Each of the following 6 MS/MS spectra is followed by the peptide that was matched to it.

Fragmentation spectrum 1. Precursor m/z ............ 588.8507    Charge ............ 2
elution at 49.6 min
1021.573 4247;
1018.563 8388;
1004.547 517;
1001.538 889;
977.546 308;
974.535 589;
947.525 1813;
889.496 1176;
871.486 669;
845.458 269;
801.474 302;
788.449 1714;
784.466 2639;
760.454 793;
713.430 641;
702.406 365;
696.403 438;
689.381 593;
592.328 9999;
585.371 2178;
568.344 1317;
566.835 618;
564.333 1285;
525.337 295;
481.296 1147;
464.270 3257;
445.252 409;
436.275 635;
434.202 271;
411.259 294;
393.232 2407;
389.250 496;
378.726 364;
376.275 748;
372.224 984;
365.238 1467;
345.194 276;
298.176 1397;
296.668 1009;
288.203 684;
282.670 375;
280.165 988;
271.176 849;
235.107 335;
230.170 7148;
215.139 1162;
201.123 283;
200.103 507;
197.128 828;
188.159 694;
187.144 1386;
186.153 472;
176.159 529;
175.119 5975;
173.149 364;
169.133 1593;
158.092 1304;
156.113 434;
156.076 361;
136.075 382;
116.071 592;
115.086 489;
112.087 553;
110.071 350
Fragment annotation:
- y1, 175.119
- y2, 288.203
- y3, 389.250
- y5, 585.371
- y6, 713.430
- y7, 784.466
- b1, 393.232
- b2, 464.270
- b3, 592.328
- b4, 689.381
- b5, 788.449
- b6, 889.496
- y1-NH3, 158.092
- y2-NH3, 271.176
- y3-NH3, 372.224
- y5-NH3, 568.344
- y6-NH3, 696.403
- b6-H2O, 871.486
- a1, 365.238
- a2, 436.275
- a3, 564.333
- a5, 760.454
- internal PV-CO, 169.133
- internal TL-CO, 187.144
- internal PV, 197.128
- internal AQ, 200.103
- internal VT, 201.123
- internal TL, 215.139
- internal PVT-H2O, 280.165
- internal PVT, 298.176
- internal PVTL, 411.259
- immonium R-NH3, 112.087
- immonium Y, 136.075
- tag ion, 230.170
Candidate: (+229.16)-YAQPVTLR 0.99
Modified residues: a TMT 6/10/11-plex tag on the N-terminus
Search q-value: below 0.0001
Precursor neutral mass: 1175.687 Da
Residues the ladder does not order: none

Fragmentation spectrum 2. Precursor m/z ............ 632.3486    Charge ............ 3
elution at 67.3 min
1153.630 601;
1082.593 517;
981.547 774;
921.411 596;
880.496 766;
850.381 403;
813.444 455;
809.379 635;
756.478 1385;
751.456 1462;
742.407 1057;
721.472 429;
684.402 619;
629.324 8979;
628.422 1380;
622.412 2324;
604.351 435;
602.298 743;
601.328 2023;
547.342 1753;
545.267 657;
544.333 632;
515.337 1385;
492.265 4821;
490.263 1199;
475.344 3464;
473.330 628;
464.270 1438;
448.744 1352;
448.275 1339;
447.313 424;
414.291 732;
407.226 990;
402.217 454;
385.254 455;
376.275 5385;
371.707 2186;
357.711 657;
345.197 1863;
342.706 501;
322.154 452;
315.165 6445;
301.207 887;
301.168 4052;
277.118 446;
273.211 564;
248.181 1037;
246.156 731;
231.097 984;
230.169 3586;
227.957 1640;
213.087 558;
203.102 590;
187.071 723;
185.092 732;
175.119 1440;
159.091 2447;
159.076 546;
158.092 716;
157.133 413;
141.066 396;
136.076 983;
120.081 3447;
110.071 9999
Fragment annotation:
- y1, 376.275
- y2, 475.344
- y3, 622.412
- y4, 751.456
- y5, 880.496
- y6, 981.547
- y7, 1082.593
- y8, 1153.630
- b1, 345.197
- b2, 492.265
- b3, 629.324
- b3++, 315.165
- b4, 742.407
- b4++, 371.707
- b5, 813.444
- b5++, 407.226
- b6-H2O++, 448.744
- a2, 464.270
- a3, 601.328
- internal TT-H2O, 185.092
- internal TT, 203.102
- internal TE-H2O, 213.087
- internal TE, 231.097
- internal EF, 277.118
- immonium H, 110.071
- immonium F, 120.081
- tag ion, 230.169
Candidate: (+229.16)-DFHIATTEEFVK(+229.16) 0.99
Modified residues: a TMT 6/10/11-plex tag on the N-terminus and a TMT 6/10/11-plex tag on K12
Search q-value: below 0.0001
Precursor neutral mass: 1894.024 Da
Residues the ladder does not order: none

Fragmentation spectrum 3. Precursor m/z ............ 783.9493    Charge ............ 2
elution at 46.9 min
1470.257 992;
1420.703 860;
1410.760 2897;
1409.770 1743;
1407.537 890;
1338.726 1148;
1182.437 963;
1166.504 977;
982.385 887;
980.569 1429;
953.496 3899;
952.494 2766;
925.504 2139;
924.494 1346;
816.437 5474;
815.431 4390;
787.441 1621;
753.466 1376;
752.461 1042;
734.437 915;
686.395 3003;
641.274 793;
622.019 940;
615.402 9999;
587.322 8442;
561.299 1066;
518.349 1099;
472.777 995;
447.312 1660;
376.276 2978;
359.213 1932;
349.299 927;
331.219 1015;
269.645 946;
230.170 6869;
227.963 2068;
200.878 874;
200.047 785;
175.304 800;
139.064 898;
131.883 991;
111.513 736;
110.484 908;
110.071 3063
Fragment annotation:
- y1, 376.276
- y2, 447.312
- y3, 518.349
- y4, 615.402
- y5, 752.461
- y7, 980.569
- b1, 359.213
- b3, 587.322
- b4, 686.395
- b5, 815.431
- b6, 952.494
- a1, 331.219
- a5, 787.441
- a6, 924.494
- immonium H, 110.071
- tag ion, 230.170
Candidate: (+229.16)-ELDVEHPAAK(+229.16) 0.99
Modified residues: a TMT 6/10/11-plex tag on the N-terminus and a TMT 6/10/11-plex tag on K10
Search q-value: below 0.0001
Organism: Drosophila melanogaster
Precursor neutral mass: 1565.884 Da
Residues the ladder does not order: L2-D3

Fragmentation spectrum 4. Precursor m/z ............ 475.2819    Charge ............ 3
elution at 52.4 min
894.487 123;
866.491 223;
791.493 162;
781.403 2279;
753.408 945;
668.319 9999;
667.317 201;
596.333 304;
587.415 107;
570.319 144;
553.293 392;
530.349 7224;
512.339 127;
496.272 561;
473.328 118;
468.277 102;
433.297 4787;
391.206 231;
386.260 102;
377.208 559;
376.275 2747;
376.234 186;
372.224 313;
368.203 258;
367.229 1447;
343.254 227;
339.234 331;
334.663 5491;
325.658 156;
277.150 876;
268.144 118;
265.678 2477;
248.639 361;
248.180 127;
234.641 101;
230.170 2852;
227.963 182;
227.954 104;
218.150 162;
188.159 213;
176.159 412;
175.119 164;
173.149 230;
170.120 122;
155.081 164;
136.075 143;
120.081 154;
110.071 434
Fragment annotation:
- y1, 376.275
- y2, 433.297
- y3, 530.349
- y3++, 265.678
- b1, 367.229
- b2, 496.272
- b2++, 248.639
- b3, 553.293
- b3++, 277.150
- b4, 668.319
- b4++, 334.663
- b5, 781.403
- b5++, 391.206
- b6, 894.487
- y3-H2O, 512.339
- b3-H2O++, 268.144
- b4-H2O++, 325.658
- a1, 339.234
- a2, 468.277
- a5, 753.408
- a6, 866.491
- internal PG, 155.081
- immonium H, 110.071
- tag ion, 230.170
Candidate: (+229.16)-HEGDLIPGK(+229.16) 0.99
Modified residues: a TMT 6/10/11-plex tag on the N-terminus and a TMT 6/10/11-plex tag on K9
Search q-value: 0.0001
Precursor neutral mass: 1422.824 Da
Residues the ladder does not order: none

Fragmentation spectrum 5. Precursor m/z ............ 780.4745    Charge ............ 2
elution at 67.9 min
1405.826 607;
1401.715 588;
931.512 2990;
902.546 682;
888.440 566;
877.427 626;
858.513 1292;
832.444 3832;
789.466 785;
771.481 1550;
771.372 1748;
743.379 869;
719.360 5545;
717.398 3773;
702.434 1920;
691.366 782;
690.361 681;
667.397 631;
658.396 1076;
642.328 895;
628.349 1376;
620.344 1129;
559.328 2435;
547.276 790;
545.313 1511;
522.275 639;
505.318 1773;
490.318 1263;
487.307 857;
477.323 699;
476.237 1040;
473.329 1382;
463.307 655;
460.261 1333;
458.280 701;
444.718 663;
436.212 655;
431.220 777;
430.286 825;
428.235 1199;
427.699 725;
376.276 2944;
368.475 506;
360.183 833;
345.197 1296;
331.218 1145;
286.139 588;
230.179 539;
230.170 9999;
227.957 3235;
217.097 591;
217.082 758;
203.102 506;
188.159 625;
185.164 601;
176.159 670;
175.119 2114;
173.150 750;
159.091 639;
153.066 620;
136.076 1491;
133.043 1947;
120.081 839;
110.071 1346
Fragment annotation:
- y1, 376.276
- y2, 477.323
- y4, 702.434
- y5, 789.466
- y6, 902.546
- b1, 345.197
- b2, 458.280
- b3, 545.313
- b4, 658.396
- b5, 771.481
- b6, 858.513
- a2, 430.286
- tag ion, 230.170
Candidate: (+229.16)-DLSLLSPQTK(+229.16) 0.99
Modified residues: a TMT 6/10/11-plex tag on the N-terminus and a TMT 6/10/11-plex tag on K10
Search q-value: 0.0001
Precursor neutral mass: 1558.934 Da
Residues the ladder does not order: P7-Q8

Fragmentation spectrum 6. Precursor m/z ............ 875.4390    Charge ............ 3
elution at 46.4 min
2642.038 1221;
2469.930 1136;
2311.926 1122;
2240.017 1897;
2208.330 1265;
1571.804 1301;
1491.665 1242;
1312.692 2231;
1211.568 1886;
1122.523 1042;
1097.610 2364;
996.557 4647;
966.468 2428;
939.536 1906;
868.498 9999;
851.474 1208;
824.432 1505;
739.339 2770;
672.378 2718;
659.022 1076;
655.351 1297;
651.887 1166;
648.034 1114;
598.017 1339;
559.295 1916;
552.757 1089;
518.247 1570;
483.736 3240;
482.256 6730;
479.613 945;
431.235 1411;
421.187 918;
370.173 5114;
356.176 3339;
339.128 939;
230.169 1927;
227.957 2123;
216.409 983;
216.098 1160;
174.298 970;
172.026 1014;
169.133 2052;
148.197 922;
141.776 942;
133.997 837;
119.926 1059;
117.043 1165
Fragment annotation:
- y3, 431.235
- y4, 559.295
- y5, 672.378
- y7, 868.498
- y8, 939.536
- y9, 996.557
- y10, 1097.610
- y12, 1312.692
- y15, 1571.804
- b2, 482.256
- b4, 739.339
- b4++, 370.173
- b6, 966.468
- b6++, 483.736
- b9, 1211.568
- y5-NH3, 655.351
- y7-NH3, 851.474
- b7-H2O++, 518.247
- b8-H2O, 1122.523
- internal TN, 216.098
- tag ion, 230.169
Candidate: (+229.16)-HDPC(+57.02)LNSSATNTTGAPVLQQQR 0.99
Modified residues: a TMT 6/10/11-plex tag on the N-terminus and carbamidomethylation on C4
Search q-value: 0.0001
Organism: Drosophila melanogaster
Precursor neutral mass: 2623.295 Da
Residues the ladder does not order: H1-D2, P3-C4, L5-N6, S8-A9, N11-T12, P16-V17, Q20-R22

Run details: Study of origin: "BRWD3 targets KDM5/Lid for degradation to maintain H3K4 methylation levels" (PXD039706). Organism: Drosophila melanogaster. Conditions of this sample: material: embryos; time: 18-24 h after egg laying; extract: anti-HA immunoprecipitation; mixed conditions: BRWD3-HA IP and Oregon-R control IP, 3 replicates each. Digest: trypsin. MS2 spectra: HCD, acquired on Orbitrap Fusion.